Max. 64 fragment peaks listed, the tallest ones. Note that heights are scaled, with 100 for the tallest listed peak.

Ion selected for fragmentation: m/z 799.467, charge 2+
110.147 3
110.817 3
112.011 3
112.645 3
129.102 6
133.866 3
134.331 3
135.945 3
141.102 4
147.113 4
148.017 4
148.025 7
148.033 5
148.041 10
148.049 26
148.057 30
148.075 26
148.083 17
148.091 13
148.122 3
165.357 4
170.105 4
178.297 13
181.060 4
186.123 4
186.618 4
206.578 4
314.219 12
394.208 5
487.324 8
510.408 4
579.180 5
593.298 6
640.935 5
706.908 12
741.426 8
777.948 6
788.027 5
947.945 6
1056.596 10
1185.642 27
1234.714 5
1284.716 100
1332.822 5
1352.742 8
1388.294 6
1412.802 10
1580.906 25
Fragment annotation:
- y1-H2O, 129.102
- y1, 147.113
- b1, 186.123
- b2, 314.219
- y4, 487.324
- y12++, 706.908
- b6, 741.426
- y9, 1056.596
- y10, 1185.642
- y11, 1284.716
- b11, 1352.742
- y12, 1412.802
Best candidate: [Carbamidomethyl]-KKVEAQLQELQVK
P(correct): 60%
Competing matches: K[Carbamidomethyl]KVEAQLQELQVK (30%)
Source protein: Myosin-9 (MYH9, P35579) | Observed mass: 1596.919 Da

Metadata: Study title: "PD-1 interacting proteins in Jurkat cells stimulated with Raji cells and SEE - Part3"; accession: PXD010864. Origin (species): Homo sapiens. Sample details: strain: Jurkat T cells with Raji B cells; material: cell lysate; extract: Strep-Tactin affinity purification of PD-1 complexes. Proteins were proteolysed with trypsin. Acquisition instrument: Orbitrap Fusion Lumos. Fragment peaks have been charge-reduced to 1+ wherever their charge could be determined.